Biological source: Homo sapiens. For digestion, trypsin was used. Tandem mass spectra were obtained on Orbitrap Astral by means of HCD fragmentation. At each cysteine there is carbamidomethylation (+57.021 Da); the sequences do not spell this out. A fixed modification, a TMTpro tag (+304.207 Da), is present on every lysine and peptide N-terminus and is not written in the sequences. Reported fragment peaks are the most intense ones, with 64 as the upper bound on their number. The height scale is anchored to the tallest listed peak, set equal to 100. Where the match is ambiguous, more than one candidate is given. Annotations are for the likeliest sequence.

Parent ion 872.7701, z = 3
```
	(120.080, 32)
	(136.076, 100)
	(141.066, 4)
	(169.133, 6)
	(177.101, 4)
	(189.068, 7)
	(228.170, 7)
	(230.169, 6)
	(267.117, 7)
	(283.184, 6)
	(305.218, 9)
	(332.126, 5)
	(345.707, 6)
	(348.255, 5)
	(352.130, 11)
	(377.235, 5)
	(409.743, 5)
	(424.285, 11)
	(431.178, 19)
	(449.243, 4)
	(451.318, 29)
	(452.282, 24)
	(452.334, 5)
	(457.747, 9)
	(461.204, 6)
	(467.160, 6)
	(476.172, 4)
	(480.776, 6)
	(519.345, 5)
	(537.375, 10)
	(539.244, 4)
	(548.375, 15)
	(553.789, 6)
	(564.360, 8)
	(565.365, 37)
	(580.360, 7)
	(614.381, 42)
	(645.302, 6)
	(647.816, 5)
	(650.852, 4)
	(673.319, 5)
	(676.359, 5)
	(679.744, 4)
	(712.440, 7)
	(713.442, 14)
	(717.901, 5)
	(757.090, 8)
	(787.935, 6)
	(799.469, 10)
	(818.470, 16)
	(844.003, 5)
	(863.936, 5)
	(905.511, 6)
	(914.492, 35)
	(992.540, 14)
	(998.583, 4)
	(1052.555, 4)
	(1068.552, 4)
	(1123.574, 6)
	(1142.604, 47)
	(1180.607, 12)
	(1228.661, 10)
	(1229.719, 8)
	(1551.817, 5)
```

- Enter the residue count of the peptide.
  17 amino acid residues.

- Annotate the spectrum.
  y1 451.318
y2 614.381
y4 818.470
y4^2+ 409.743
y5 905.511
y6 992.540
y7 1123.574
y8 1180.607
b1 452.282
b2 565.365
b3 712.440
b4 799.469
b5 914.492
b7 1142.604
y7-17^2+ 553.789
y9-17^2+ 647.816
a1 424.285
a2 537.375
int. MG 189.068
int. YMG 352.130
int. SDLD 431.178
int. DYMG 467.160
imm. F 120.080
imm. Y 136.076

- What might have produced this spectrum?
  FIFSDLDYMGMSSGFYK
Reliability: 0.99
Lower-ranked matches: none

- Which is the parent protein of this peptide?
  Tryptophan--tRNA ligase, cytoplasmic (WARS1, P23381), residues 233 to 249.

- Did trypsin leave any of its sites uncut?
  Zero.

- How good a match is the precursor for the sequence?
  Using the theoretical m/z of 872.7718, one obtains an error of -2.0 ppm.

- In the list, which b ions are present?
  b1, b2, b3, b4, b5 and b7.